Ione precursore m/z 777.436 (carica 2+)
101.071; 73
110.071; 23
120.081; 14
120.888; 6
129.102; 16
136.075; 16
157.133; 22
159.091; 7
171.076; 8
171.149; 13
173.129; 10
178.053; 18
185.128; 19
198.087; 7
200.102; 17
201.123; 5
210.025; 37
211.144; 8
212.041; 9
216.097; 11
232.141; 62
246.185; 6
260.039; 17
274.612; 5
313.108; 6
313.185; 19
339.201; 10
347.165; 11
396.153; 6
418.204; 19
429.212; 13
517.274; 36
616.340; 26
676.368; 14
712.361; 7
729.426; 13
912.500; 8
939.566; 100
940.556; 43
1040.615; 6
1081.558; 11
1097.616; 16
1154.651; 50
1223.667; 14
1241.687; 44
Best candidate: IAQSGGTPLLVVAN[Deamidated]GR, 0.99
Molecular formula: C67H116N20O22; Share of listed intensity explained: 64%; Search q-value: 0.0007
Identified fragments: y9 at 939.566, Q immonium at 101.071, y2 at 232.141, y12 at 1154.651, y13 at 1241.687, y5 at 517.274, y6 at 616.340, a2 at 157.133, y4 at 418.204, b2 at 185.128, b3 at 313.185, internal AQ at 200.102, y13-18 at 1223.667, y14-18(2+) at 676.368, y7 at 729.426, y3 at 347.165, internal QS at 216.097, internal PL at 211.144, internal QS-18 at 198.087, b8 at 712.361, y10 at 1040.615

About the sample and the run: The peptides come from proteins digested with trypsin. Measured on Orbitrap Fusion. Note that fragments of known charge are reported as if singly charged.